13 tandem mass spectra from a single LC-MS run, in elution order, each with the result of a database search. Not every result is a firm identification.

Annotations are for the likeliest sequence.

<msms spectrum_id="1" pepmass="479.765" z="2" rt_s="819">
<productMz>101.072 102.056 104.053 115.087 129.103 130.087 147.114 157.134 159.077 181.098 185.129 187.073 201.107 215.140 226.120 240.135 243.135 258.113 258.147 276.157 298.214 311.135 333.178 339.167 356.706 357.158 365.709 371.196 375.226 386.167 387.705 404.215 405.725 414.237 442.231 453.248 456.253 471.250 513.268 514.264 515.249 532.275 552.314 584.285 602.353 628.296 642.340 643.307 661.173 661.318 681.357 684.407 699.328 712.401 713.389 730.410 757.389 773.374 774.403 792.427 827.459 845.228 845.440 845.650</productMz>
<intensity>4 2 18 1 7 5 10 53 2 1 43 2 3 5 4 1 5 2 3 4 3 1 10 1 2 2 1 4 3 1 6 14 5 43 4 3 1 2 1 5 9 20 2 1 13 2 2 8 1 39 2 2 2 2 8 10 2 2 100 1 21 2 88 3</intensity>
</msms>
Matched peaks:
y1 +K 147.11
y2 +E 276.16
y3 +G 333.18
y4 +A 404.22
y5 +Q 532.28
y6 +E 661.32
y7 +L 774.40
y7 2+ 387.71
y8 +A 845.44
b2 +IA 185.13
b3 +L 298.21
y1-H2O 129.10
y1-NH3 130.09
y2-H2O 258.15
y5-H2O 514.26
y5-NH3 515.25
y6-H2O 643.31
a2 157.13
parent-NH3 2+ 471.25
GE-CO internal 159.08
GE internal 187.07
LE-CO internal 215.14
LE internal 243.14
LEQ internal 371.20
EQAG internal 386.17
ALEQ internal 442.23
imm Q 101.07
imm E 102.06
Candidate: IALEQAGEK
How sure: high
Alternatives: none close
Probable second peptide in the scan: MPQGGIVEK [z=2] - b3 357.16, y3 375.23, b6 584.29, y6 602.35, y7 730.41

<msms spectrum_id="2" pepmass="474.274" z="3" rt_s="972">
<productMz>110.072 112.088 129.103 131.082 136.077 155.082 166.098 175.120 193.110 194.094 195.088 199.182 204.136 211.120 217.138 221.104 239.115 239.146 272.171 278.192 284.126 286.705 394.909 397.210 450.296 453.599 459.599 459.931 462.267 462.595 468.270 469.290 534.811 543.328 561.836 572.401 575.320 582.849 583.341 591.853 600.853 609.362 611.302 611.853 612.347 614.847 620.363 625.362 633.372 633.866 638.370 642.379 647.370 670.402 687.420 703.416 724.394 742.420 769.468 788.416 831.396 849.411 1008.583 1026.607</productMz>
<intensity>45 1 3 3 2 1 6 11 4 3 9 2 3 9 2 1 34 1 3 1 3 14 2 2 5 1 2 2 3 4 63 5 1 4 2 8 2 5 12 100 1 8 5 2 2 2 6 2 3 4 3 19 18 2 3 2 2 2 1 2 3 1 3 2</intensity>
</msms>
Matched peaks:
y1 +R 175.12
y4 +KLR 572.40
y4 2+ 286.71
y7 2+ +LVD 450.30
y9 2+ +GE 543.33
y10 2+ +P 591.85
y11 2+ +T 642.38
b2 +HT 239.12
b8 849.41
y4-NH3 2+ 278.19
y5-NH3 670.40
y6-NH3 769.47
y9-NH3 2+ 534.81
y10-H2O 2+ 582.85
y10-NH3 2+ 583.34
y11-H2O 2+ 633.37
y11-NH3 2+ 633.87
b2-H2O 221.10
b8-H2O 831.40
b11-H2O 2+ 614.85
a2 211.12
parent-H2O 3+ 468.27
PG internal 155.08
PGE internal 284.13
PGEL internal 397.21
PGELVD internal 611.30
imm H 110.07
imm R-NH3 112.09
Candidate: HTPGELVDKLRR
How sure: high
Alternatives: none close

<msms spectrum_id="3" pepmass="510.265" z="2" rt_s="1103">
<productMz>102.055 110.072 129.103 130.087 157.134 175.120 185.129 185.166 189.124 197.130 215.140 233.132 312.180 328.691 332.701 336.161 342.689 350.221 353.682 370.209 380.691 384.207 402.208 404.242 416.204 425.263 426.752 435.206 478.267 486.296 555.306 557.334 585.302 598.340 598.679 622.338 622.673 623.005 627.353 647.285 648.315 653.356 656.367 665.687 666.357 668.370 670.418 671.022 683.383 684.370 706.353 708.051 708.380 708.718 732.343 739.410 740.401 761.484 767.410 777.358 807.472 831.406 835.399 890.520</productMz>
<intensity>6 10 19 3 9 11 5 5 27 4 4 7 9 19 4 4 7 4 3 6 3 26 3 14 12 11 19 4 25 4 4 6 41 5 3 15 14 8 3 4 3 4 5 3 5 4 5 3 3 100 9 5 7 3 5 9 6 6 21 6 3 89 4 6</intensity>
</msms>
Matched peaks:
y2 +IG 189.12
y3 +M(+15.99) 336.16
y7 835.40
b2 +AI 185.13
b5 +RED 585.30
b6 +V 684.37
b6 2+ 342.69
b7 +M(+15.99) 831.41
b7 2+ 416.20
b6-H2O 666.36
b7-CH4SO 767.41
a2 157.13
parent-CH4SO 2+ 478.27
imm E 102.06
Candidate: AIREDVM(+15.99)IG
How sure: fairly high
Alternatives: none close

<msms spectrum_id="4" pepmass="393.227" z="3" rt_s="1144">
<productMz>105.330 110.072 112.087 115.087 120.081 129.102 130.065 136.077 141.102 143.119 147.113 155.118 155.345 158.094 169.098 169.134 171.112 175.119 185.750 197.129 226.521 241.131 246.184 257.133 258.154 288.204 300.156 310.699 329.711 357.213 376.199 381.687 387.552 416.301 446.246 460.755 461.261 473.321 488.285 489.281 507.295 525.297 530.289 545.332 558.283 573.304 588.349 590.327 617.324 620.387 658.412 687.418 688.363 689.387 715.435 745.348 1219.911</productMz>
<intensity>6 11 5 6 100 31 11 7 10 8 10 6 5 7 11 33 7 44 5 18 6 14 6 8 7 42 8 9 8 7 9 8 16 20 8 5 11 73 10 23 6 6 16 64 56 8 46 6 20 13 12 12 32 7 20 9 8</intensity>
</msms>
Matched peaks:
y1 +R 175.12
y2 +L 288.20
y3 +K 416.30
y4 +G 473.32
y5 +F 620.39
y5 2+ 310.70
y7 2+ +WN 460.76
b2 +TR 258.15
b4 +WN 558.28
b6 2+ +FG 381.69
y1-NH3 158.09
y8-NH3 2+ 530.29
b2-NH3 241.13
b6-NH3 745.35
parent-NH3 3+ 387.55
imm R-NH3 112.09
imm F 120.08
Candidate: TRWNFGKLR
How sure: high
Alternatives: none close

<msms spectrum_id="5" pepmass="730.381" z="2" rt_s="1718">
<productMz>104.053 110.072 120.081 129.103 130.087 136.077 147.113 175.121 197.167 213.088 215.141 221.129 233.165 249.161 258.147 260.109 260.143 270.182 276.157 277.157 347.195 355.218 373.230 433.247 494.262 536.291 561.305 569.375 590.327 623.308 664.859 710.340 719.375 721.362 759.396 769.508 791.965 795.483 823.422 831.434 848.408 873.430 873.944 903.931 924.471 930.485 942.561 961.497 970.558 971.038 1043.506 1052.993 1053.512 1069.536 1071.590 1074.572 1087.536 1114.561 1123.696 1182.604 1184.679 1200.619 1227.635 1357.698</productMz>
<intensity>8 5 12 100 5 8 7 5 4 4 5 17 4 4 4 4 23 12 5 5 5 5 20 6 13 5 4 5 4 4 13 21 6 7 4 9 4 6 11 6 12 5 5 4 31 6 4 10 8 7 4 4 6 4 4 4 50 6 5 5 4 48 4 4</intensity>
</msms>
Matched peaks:
y1 +K 147.11
y2 +E 276.16
y3 +A 347.20
y4 +F 494.26
y5 +E 623.31
y6 +S 710.34
y7 +I 823.42
y8 +T 924.47
y9 +Y 1087.54
y10 +L 1200.62
y11 2+ +K 664.86
b2 +MK 260.14
b3 +L 373.23
b4 +Y 536.29
y1-H2O 129.10
y1-NH3 130.09
y2-H2O 258.15
y9-H2O 1069.54
y10-H2O 1182.60
b3-H2O 355.22
TI internal 215.14
LY-CO internal 249.16
LY internal 277.16
imm M 104.05
imm F 120.08
imm Y 136.08
Candidate: MKLYTISEFAEK
How sure: high
Alternatives: none close

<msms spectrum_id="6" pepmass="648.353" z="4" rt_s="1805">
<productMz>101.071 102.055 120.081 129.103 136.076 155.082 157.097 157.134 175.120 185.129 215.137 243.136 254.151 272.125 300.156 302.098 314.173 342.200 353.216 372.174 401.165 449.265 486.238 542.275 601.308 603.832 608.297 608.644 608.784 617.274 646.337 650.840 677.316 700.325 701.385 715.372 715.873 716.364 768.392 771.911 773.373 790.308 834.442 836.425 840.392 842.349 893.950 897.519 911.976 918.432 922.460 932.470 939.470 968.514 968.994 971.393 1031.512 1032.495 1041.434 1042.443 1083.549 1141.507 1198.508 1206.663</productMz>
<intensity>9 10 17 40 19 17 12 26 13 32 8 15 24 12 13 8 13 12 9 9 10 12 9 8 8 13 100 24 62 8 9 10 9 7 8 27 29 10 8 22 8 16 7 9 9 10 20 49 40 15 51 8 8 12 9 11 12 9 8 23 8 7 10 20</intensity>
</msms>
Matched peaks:
y1 +R 175.12
y10 1206.66
y10 2+ 603.83
y16 2+ 968.51
b2 +IA 185.13
b3 +E 314.17
a2 157.13
imm Q 101.07
imm E 102.06
Candidate: IAELEVLPMEKMPEVIQEHKAR
How sure: fairly high
Alternatives: none close

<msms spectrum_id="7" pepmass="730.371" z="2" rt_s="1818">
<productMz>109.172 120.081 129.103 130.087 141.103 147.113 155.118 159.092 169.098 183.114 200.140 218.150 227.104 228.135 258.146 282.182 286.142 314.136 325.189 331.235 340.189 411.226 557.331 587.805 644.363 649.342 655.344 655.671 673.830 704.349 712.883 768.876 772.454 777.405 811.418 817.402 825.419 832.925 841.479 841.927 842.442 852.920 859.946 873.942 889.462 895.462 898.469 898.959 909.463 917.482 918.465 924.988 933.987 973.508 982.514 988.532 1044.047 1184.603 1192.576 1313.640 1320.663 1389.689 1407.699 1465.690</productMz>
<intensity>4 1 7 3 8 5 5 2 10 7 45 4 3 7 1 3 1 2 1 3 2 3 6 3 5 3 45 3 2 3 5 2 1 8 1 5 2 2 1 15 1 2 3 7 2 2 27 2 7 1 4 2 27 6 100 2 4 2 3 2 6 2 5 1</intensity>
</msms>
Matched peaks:
y1 +K 147.11
y7 917.48
y8 +A 988.53
y9 2+ +W 587.81
y11 2+ +GD 673.83
b3 +LGD 286.14
b10 1184.60
b11 +E 1313.64
y1-H2O 129.10
y1-NH3 130.09
a3 258.15
imm W 159.09
Candidate: LGDWAERIGWEK
How sure: fairly high
Alternatives: none close
Probable second peptide in the scan: NLPALEEGERYFKSPEIAK [z=3] - y2 218.15, b2 228.14, b3 325.19, y3 331.24, y5 557.33, y6 644.36

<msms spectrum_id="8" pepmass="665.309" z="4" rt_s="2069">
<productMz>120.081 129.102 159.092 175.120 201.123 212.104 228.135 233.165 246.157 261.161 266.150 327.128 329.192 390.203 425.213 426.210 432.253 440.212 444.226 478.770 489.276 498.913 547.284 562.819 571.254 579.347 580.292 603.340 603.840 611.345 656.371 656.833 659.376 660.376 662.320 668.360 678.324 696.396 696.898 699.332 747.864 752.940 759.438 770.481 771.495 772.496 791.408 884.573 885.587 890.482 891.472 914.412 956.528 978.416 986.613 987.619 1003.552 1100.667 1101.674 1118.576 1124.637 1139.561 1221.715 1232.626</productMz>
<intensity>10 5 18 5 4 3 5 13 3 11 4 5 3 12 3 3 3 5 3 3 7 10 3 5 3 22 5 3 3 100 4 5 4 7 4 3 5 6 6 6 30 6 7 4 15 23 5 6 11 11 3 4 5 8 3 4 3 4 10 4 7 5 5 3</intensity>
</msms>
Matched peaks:
y1 +R 175.12
y5 668.36
y7 +DM 914.41
y9 +PK 1139.56
y12 2+ +GSN 699.33
y13 2+ +P 747.86
y13 3+ 498.91
b9 978.42
y4-NH3 580.29
y11-NH3 2+ 662.32
imm F 120.08
imm W 159.09
Candidate: MGFHYVEGGWPGSNPKDMAFFQR
How sure: fairly high
Alternatives: none close

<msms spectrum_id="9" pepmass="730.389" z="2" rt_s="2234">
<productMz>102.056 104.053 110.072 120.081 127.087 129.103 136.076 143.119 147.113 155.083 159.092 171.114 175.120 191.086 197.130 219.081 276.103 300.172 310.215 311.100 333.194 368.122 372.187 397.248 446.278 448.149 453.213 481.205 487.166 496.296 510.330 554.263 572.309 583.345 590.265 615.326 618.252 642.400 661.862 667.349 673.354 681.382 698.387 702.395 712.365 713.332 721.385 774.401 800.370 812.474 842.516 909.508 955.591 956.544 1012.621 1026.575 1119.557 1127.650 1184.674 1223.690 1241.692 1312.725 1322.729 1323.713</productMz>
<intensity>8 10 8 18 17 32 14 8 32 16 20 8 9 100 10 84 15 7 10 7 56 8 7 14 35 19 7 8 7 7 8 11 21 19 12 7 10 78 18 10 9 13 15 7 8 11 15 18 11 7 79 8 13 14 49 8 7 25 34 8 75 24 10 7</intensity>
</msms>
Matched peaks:
y1 +K 147.11
y2 +W 333.19
y3 +L 446.28
y5 +PV 642.40
y7 +LS 842.52
y8 +L 955.59
y9 +G 1012.62
y10 +D 1127.65
y11 +G 1184.67
y12 +G 1241.69
y13 +A 1312.73
b2 +M(+15.99)A 219.08
b3 +G 276.10
b5 +GD 448.15
b7 +GL 618.25
y1-H2O 129.10
y12-H2O 1223.69
b2-CH4SO 155.08
b6-H2O 487.17
b7-CH4SO 554.26
b8-H2O 713.33
b9-H2O 800.37
a2 191.09
a7 590.27
parent-CH4SO 2+ 698.39
parent-H2O 2+ 721.39
GL-CO internal 143.12
GL internal 171.11
PV internal 197.13
LW internal 300.17
PVL internal 310.22
LSPV internal 397.25
PVLW internal 496.30
imm M 104.05
imm W 159.09
Candidate: M(+15.99)AGGDGLLSPVLWK
How sure: high
Alternatives: none close

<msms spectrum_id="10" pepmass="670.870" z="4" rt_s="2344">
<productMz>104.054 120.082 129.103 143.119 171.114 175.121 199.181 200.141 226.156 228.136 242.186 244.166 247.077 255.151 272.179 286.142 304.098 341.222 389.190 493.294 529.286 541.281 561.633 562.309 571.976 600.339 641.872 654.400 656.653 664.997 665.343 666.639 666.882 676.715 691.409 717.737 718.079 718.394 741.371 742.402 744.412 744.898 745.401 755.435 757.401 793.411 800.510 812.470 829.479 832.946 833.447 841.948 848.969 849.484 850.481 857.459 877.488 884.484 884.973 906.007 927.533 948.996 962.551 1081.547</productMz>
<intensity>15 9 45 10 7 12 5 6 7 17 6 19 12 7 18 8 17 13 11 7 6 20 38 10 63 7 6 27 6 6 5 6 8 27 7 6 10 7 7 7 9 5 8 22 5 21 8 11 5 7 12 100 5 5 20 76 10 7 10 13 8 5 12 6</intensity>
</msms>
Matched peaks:
y1 +R 175.12
y10 2+ 600.34
y13 2+ +GMT 744.90
y14 2+ +P 793.41
y14 3+ 529.29
y15 2+ +P 841.95
y15 3+ 561.63
y16 2+ +K 906.01
y17 2+ +L 962.55
y19 3+ +NI 717.74
y20 3+ +L 755.44
y23 3+ +DGI 850.48
b2 +MD 247.08
b3 +G 304.10
b7 757.40
y11-H2O 2+ 641.87
y15-H2O 2+ 832.95
y15-NH3 2+ 833.45
DGI internal 286.14
ILN internal 341.22
imm M 104.05
imm F 120.08
y13 2+ iso1 745.40
Candidate: MDGILNILKPPGMTSHDVVAFIRR
How sure: high
Alternatives: none close

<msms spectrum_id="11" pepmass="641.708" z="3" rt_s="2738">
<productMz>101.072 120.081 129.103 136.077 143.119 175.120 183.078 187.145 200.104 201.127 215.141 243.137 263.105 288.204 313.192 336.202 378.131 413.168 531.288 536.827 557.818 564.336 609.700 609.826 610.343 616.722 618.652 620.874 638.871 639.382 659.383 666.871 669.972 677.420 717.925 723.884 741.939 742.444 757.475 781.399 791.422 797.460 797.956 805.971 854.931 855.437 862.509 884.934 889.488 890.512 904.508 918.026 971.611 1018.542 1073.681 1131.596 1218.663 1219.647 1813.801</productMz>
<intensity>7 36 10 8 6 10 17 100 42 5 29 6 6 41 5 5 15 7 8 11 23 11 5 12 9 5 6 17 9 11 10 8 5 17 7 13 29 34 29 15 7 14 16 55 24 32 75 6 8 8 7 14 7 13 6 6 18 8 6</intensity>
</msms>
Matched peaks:
y1 +R 175.12
y10 2+ 564.34
y11 2+ +I 620.87
y12 2+ +L 677.42
y13 2+ +E 741.94
y14 2+ +Q 805.97
y15 2+ +I 862.51
b2 +AQ 200.10
b3 +I 313.19
y14-NH3 2+ 797.46
y16-NH3 2+ 918.03
b2-NH3 183.08
imm Q 101.07
y13 2+ iso1 742.44
y14-NH3 2+ iso1 797.96
Candidate: AQIQELIVLGELVDRAR
How sure: fairly high
Alternatives: none close

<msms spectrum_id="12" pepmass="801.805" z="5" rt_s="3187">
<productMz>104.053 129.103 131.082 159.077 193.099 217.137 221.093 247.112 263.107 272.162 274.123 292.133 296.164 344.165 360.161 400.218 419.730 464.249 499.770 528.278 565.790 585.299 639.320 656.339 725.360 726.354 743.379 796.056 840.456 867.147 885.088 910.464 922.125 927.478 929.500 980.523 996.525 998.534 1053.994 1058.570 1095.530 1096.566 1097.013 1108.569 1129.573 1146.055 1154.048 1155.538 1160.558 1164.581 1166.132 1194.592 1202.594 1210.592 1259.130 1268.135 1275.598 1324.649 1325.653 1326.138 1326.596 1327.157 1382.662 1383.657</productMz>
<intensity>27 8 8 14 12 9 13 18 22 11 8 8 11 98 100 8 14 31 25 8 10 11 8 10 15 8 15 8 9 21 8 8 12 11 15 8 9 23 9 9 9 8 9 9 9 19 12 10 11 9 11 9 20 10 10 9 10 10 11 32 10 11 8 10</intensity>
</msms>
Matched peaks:
y2 +PM(+15.99) 263.11
y3 +P 360.16
y34 3+ 1164.58
y35 3+ +N 1202.59
b2 +SA 159.08
b3 +L 272.16
b4 +Q 400.22
b6 +NA 585.30
b7 +A 656.34
b8 +S 743.38
b11 +IAA 998.53
b12 +M 1129.57
y3-CH4SO 296.16
b7-NH3 639.32
b8-H2O 725.36
b8-NH3 726.35
b10-NH3 910.46
a2 131.08
AAM internal 274.12
imm M 104.05
Candidate: SALQNAASIAAMILTTETLVAEKPEKEKDTGMGGGMPPM(+15.99)
How sure: very low
Alternatives: SALQNAASIAAMILTTETLVAEKPEKEKDTGMGGGM(+15.99)PPM (very low); SALQNAASIAAMILTTETLVAEKPEKEKDTGM(+15.99)GGGMPPM (very low)

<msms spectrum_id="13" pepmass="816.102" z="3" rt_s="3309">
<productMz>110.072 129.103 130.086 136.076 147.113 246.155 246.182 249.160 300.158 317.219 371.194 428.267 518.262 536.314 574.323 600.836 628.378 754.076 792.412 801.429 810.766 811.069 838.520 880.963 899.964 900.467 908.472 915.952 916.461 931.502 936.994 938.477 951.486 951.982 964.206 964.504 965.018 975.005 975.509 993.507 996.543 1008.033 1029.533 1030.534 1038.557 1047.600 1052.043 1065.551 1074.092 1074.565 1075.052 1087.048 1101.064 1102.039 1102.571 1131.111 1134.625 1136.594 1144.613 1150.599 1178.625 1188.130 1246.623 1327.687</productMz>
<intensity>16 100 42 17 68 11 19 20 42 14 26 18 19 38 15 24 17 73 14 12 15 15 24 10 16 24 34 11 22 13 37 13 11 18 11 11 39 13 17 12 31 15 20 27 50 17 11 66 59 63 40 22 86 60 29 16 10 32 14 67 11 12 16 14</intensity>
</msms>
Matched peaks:
y1 +K 147.11
y2 +V 246.18
y3 +A 317.22
y5 +QE 574.32
y9 2+ 536.31
y10 2+ +E 600.84
y15 2+ 908.47
y16 2+ +I 965.02
y17 2+ +F 1038.56
y18 2+ +A 1074.09
y19 3+ +I 754.08
y20 2+ +D 1188.13
b3 +ADI 300.16
b4 +A 371.19
b5 +F 518.26
b9 975.51
b11 +RD 1246.62
b16 2+ 936.99
b18 2+ +QE 1065.55
b19 2+ +A 1101.06
b20 2+ +V 1150.60
y1-H2O 129.10
y1-NH3 130.09
y15-NH3 2+ 899.96
y17-H2O 2+ 1029.53
y15-NH3 2+ iso1 900.47
Candidate: ADIAFIGTWRDEIRIDQEAVK
How sure: high
Alternatives: none close

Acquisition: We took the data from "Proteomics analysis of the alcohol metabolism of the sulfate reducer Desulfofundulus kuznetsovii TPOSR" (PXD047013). Species sampled: Desulfofundulus sp. TPOSR. Sample conditions: strain: TPOSR (DSM 110707); genome: GCF_011393055.1; material: cells; treatment: lactate (20 mM) as electron donor; time: mid-exponential phase. The digestion used trypsin. How were the spectra acquired? On Orbitrap Exploris 480, using HCD.